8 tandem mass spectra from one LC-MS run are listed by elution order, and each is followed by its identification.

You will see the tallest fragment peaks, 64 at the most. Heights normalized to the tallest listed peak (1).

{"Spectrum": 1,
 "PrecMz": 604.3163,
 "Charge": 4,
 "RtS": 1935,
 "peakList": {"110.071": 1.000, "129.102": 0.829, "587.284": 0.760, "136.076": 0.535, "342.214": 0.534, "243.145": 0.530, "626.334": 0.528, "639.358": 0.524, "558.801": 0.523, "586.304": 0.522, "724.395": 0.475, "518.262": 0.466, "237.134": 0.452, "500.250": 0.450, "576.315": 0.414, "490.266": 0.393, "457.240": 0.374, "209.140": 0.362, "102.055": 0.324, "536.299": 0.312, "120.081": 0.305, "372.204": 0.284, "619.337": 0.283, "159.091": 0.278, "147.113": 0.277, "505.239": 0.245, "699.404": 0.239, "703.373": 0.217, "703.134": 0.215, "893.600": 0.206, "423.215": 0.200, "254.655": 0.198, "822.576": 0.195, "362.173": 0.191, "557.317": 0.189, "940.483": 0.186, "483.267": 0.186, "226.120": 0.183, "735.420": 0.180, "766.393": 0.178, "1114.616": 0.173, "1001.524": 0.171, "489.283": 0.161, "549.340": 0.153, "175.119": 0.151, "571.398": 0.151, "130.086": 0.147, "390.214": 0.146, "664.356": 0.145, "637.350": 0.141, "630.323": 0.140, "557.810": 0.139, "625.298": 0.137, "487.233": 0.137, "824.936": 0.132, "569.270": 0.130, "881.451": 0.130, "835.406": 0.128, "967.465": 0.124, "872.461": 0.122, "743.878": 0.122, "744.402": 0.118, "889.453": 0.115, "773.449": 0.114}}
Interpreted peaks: y(1) at 147.113; y(5) at 549.340; y(6) at 735.420; y(8) at 1001.524; y(9) at 1114.616; y(9)(2+) at 557.810; y(9)(3+) at 372.204; y(10)(2+) at 626.334; y(12)(2+) at 724.395; y(12)(3+) at 483.267; y(14)(2+) at 824.936; y(15)(2+) at 889.453; b(2) at 237.134; b(3) at 423.215; b(4) at 536.299; b(5) at 637.350; b(6) at 766.393; b(8) at 967.465; y(1)-18 at 129.102; y(1)-17 at 130.086; b(5)-18 at 619.337; b(7)-18 at 835.406; a(2) at 209.140; int(PVHIE) at 576.315; immonium E at 102.055; immonium H at 110.071; immonium F at 120.081; immonium W at 159.091
Call: HVWLTESNPVHIEHWGVFVK 99%
Formula: C115H164N30O28; Calculated monoisotopic mass: 2413.2331 Da; Residues whose order the peaks leave open: H1-V2, S7-N8, P9-V10, E13-H14, G16-V19

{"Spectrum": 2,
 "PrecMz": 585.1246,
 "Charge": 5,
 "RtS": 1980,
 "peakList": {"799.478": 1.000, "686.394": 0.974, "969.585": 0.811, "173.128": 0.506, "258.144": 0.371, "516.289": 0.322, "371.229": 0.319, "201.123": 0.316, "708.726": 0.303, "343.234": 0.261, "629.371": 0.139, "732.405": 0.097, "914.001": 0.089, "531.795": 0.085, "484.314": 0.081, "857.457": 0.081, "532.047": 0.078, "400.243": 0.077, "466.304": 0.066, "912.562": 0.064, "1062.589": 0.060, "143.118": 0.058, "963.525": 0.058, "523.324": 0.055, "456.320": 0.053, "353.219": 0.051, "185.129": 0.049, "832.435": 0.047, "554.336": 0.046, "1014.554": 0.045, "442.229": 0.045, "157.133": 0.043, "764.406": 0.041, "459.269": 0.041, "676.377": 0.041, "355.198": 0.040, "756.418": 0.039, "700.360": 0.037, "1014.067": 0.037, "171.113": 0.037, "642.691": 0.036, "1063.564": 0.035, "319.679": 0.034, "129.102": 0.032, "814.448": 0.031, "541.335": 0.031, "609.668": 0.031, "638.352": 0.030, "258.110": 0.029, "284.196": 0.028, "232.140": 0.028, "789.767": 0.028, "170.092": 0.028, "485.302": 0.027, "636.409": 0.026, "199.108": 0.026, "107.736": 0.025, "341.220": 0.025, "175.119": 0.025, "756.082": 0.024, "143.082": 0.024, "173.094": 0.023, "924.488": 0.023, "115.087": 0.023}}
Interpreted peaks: y(1) at 175.119; y(11)(2+) at 700.360; y(12)(2+) at 764.406; y(14)(2+) at 857.457; y(15)(2+) at 914.001; y(15)(3+) at 609.668; y(16)(2+) at 963.525; y(16)(3+) at 642.691; y(17)(2+) at 1014.067; y(17)(3+) at 676.377; y(18)(2+) at 1062.589; y(18)(3+) at 708.726; y(19)(3+) at 732.405; y(20)(3+) at 756.082; y(21)(3+) at 789.767; b(2) at 185.129; b(5) at 442.229; b(7)-18 at 638.352; a(2) at 157.133; y(20)(3+)+i at 756.418
Call: LAAADITAAPTVLSVKGFRFEPAEKYR 99%
Formula: C134H213N35O38; Calculated monoisotopic mass: 2920.5811 Da; Residues whose order the peaks leave open: L1-A2, A3-D5, S14-V15, G17-Y26
Probable second peptide in the scan: TVGIIGLGNIGR, charge 2, m/z 585.36; its peaks: b(2) at 201.123; y(2) at 232.140; b(3) at 258.144; b(4) at 371.229; y(4) at 459.269; b(5) at 484.314; y(5) at 516.289; b(6) at 541.335; y(6) at 629.371; y(7) at 686.394; y(8) at 799.478; y(9) at 912.562; y(10) at 969.585

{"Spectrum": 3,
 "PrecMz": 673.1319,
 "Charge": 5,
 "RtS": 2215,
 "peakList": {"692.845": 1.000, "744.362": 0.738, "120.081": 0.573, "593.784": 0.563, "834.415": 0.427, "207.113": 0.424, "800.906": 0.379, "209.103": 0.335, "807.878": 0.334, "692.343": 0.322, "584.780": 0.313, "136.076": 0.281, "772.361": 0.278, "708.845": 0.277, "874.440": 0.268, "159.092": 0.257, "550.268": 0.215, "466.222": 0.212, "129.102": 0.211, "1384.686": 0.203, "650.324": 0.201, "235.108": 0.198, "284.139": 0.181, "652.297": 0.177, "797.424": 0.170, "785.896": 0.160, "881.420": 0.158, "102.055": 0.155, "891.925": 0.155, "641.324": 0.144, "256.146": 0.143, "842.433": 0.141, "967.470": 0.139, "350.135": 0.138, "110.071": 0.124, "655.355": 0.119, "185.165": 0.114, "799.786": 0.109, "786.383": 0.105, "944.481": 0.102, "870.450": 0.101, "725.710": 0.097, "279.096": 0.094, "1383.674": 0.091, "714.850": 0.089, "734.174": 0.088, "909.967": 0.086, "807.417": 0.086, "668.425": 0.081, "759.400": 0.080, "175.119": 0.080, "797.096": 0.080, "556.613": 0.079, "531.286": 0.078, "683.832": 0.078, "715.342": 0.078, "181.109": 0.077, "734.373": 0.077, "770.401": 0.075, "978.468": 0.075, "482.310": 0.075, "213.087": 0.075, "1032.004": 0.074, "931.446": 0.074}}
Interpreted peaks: y(8) at 807.417; y(12)(2+) at 652.297; y(13)(2+) at 708.845; y(14)(2+) at 744.362; y(15)(2+) at 800.906; y(16)(2+) at 874.440; y(17)(2+) at 909.967; y(18)(2+) at 967.470; y(19)(2+) at 1032.004; b(2) at 209.103; b(9) at 931.446; b(9)(2+) at 466.222; b(11)(2+) at 550.268; b(12)(2+) at 593.784; b(13)(2+) at 650.324; b(14)(2+) at 714.850; b(15)(2+) at 772.361; b(16)(2+) at 807.878; b(17)(2+) at 881.420; y(1)-18 at 102.055; b(12)-18(2+) at 584.780; b(13)-18(2+) at 641.324; a(2) at 181.109; immonium H at 110.071; immonium F at 120.081
Call: HAPPREDGAPASLEDAFLAITEEHMKKGGGET 90%
Formula: C144H225N41O50S; Calculated monoisotopic mass: 3360.6045 Da; Residues whose order the peaks leave open: H1-A2, P3-A9, P10-A11, T21-H24, M25-T32

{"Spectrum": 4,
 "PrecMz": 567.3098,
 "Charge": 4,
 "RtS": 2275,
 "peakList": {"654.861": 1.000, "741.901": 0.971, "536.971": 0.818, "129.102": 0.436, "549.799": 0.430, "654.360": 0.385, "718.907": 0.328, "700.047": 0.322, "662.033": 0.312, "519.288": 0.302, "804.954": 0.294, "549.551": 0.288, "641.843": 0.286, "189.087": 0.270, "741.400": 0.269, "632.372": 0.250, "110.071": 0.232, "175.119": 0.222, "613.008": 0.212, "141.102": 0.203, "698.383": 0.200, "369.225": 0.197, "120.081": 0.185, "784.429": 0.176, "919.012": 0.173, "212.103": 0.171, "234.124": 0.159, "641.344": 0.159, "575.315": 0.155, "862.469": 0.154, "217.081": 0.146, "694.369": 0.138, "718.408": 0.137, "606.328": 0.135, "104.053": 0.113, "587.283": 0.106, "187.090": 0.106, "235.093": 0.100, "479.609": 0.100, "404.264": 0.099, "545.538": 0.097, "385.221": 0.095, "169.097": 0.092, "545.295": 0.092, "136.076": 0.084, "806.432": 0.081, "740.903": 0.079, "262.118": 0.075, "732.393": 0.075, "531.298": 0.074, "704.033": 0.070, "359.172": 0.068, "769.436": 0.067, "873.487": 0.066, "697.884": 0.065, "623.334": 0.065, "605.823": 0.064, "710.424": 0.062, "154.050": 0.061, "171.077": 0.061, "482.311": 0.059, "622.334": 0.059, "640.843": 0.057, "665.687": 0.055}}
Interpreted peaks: y(1) at 175.119; y(3) at 404.264; y(4) at 519.288; y(5) at 632.372; y(6) at 769.436; y(6)(2+) at 385.221; y(14)(2+) at 804.954; y(14)(3+) at 536.971; y(15)(2+) at 862.469; y(15)(3+) at 575.315; y(16)(2+) at 919.012; y(16)(3+) at 613.008; y(17)(3+) at 662.033; y(18)(3+) at 700.047; y(19)(3+) at 732.393; y(19)(4+) at 549.551; b(2) at 169.097; b(13)(2+) at 697.884; y(12)-17(2+) at 698.383; a(2) at 141.102; int(PNF) at 359.172; int(PNFLD) at 587.283; immonium H at 110.071; immonium F at 120.081; y(19)(4+)+i at 549.799
Call: APNFLDPVRGLLTCHIDTKR 99%
Formula: C100H164N30O28S; Calculated monoisotopic mass: 2265.2052 Da; Residues whose order the peaks leave open: P7-T13, T18-K19

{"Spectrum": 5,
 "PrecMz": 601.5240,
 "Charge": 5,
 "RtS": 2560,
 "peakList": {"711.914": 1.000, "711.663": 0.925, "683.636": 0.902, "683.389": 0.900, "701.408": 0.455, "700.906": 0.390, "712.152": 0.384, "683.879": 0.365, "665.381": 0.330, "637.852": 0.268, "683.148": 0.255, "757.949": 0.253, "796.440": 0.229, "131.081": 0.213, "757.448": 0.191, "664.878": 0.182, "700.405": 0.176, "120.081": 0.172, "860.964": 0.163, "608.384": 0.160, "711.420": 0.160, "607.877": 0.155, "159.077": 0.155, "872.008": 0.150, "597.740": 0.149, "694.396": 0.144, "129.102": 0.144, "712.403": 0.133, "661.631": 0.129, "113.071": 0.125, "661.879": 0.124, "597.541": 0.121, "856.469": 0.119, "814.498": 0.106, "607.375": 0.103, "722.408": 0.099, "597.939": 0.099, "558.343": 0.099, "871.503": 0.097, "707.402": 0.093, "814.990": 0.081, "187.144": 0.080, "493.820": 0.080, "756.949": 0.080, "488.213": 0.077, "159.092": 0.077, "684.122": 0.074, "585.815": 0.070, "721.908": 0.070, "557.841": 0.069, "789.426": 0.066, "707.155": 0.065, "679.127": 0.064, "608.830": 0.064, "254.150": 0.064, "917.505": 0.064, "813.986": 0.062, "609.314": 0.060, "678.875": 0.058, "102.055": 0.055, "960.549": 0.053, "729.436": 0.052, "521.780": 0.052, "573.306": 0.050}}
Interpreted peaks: y(11)(2+) at 637.852; y(12)(2+) at 694.396; y(14)(2+) at 796.440; y(15)(2+) at 860.964; y(16)(2+) at 917.505; b(8) at 856.469; b(9)(2+) at 521.780; b(10)(2+) at 585.815; y(1)-18 at 129.102; y(6)-17 at 683.389; immonium E at 102.055; immonium F at 120.081; immonium W at 159.092
Call: FIRPGVGEWQIEGFLANEFISRGPRK 90%
Formula: C139H211N39O36; Calculated monoisotopic mass: 3002.5879 Da; Residues whose order the peaks leave open: F1-E8, G13-F14, A16-K26

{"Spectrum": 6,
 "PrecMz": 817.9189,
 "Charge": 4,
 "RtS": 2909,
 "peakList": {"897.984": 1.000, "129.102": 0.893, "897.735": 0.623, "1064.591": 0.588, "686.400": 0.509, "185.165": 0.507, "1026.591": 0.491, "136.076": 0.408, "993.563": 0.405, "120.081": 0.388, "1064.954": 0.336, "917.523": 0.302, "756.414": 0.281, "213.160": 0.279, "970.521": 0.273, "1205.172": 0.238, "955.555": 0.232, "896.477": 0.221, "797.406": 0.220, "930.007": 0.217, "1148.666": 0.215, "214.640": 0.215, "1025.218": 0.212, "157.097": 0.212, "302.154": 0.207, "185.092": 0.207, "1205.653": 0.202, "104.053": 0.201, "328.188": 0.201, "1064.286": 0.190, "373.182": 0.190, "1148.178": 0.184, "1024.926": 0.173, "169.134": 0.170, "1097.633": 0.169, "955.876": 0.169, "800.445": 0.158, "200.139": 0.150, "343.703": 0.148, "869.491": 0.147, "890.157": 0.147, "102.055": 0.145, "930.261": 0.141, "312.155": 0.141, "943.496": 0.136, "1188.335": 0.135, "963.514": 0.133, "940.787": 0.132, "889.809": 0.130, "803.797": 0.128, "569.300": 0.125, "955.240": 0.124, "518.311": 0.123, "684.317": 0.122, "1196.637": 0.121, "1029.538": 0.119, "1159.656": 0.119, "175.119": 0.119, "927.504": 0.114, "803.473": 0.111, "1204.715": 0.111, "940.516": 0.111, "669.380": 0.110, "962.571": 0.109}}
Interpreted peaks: y(1) at 175.119; y(4) at 518.311; y(6) at 686.400; y(6)(2+) at 343.703; y(7) at 800.445; y(8) at 963.514; b(2) at 185.092; b(17)(2+) at 1029.538; y(6)-17 at 669.380; a(2) at 157.097; immonium E at 102.055; immonium F at 120.081; immonium Y at 136.076
Call: SPEGSEQWLKPWVELKYFTYNPAVFPR 90%
Formula: C157H222N36O41; Calculated monoisotopic mass: 3267.6393 Da; Residues whose order the peaks leave open: S1-P2, E3-Y17, F18-T19, P22-A23, V24-P26

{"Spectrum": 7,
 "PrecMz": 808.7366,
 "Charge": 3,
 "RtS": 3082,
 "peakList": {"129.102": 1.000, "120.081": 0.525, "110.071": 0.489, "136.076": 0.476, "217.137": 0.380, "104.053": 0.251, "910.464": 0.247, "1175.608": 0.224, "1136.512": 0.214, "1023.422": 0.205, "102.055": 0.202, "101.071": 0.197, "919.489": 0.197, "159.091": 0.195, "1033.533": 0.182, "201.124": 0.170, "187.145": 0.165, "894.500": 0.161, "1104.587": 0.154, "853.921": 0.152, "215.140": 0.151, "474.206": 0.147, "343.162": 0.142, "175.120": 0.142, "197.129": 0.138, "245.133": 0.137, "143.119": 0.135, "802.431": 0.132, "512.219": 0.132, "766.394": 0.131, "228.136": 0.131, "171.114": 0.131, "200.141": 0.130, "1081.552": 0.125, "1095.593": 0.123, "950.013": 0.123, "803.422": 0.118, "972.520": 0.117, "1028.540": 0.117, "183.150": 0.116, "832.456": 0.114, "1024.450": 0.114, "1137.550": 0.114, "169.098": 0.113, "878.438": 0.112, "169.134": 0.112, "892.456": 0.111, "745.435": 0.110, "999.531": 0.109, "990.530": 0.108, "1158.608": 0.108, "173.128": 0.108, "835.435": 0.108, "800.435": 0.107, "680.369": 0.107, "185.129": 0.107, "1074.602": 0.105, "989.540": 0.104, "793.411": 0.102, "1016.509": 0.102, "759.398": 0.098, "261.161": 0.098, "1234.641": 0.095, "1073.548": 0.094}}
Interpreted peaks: y(1) at 175.120; y(6) at 745.435; y(7) at 832.456; y(8) at 919.489; y(9) at 1033.533; y(10) at 1104.587; y(11) at 1175.608; b(8) at 1023.422; b(8)(2+) at 512.219; b(9) at 1136.512; y(9)-17 at 1016.509; y(11)-17 at 1158.608; immonium E at 102.055; immonium M at 104.053; immonium F at 120.081; immonium W at 159.091
Call: MDTREFNEIIAANSSWISALR 90%
Formula: C105H166N30O34S; Calculated monoisotopic mass: 2423.1903 Da; Residues whose order the peaks leave open: M1-E8, W16-L20

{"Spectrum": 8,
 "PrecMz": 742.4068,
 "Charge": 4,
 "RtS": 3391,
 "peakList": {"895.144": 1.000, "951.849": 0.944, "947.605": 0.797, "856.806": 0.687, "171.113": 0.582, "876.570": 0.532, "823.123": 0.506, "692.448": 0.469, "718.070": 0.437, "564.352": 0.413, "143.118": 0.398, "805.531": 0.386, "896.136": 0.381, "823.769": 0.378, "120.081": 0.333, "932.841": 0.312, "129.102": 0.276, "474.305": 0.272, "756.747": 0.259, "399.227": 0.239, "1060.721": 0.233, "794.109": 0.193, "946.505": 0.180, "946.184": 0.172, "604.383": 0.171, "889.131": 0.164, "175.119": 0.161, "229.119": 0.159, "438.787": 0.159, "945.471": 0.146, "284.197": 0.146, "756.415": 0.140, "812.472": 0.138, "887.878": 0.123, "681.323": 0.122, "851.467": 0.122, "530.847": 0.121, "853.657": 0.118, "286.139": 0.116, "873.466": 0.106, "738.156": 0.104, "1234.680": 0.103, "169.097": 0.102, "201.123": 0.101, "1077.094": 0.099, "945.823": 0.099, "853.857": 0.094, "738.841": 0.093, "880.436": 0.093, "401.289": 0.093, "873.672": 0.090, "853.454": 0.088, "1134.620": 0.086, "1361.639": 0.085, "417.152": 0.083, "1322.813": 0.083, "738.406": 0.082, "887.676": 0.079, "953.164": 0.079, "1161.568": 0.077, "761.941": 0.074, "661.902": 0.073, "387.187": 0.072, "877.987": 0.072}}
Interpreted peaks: y(1) at 175.119; y(3) at 401.289; y(4) at 564.352; y(5) at 692.448; y(6) at 805.531; y(7) at 876.570; y(7)(2+) at 438.787; y(8) at 947.605; y(8)(2+) at 474.305; y(9)(2+) at 530.847; y(10)(2+) at 604.383; y(11)(2+) at 661.902; y(13)(2+) at 761.941; y(14)(2+) at 812.472; y(15)(2+) at 877.987; y(18)(3+) at 718.070; y(19)(3+) at 756.415; y(20)(3+) at 794.109; y(21)(3+) at 823.123; y(22)(3+) at 856.806; y(23)(3+) at 895.144; y(24)(3+) at 932.841; y(25)(3+) at 951.849; b(2) at 171.113; b(3) at 284.197; b(4) at 399.227; b(16)(2+) at 880.436; a(2) at 143.118; parent-17(4+) at 738.156; int(SL) at 201.123; int(LD) at 229.119; int(GLD) at 286.139; int(GLDT) at 387.187; immonium F at 120.081; parent-17(4+)+i at 738.406; y(19)(3+)+i at 756.747
Call: LGLDTSLDQRLMTAEDFLAALKYLLR 99%
Formula: C133H220N34O40S; Calculated monoisotopic mass: 2965.5947 Da; Residues whose order the peaks leave open: Q9-L11, A14-E15

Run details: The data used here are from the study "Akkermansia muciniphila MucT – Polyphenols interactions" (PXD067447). Sample origin: Akkermansia muciniphila ATCC BAA-835. Sample details: strain: MucT (ATCC BAA-835); material: cells; medium: basal medium; treatment: vehicle control; time: 21 h. Protein cleavage by trypsin. Precursors were fragmented using HCD; instrument: Orbitrap Exploris 480.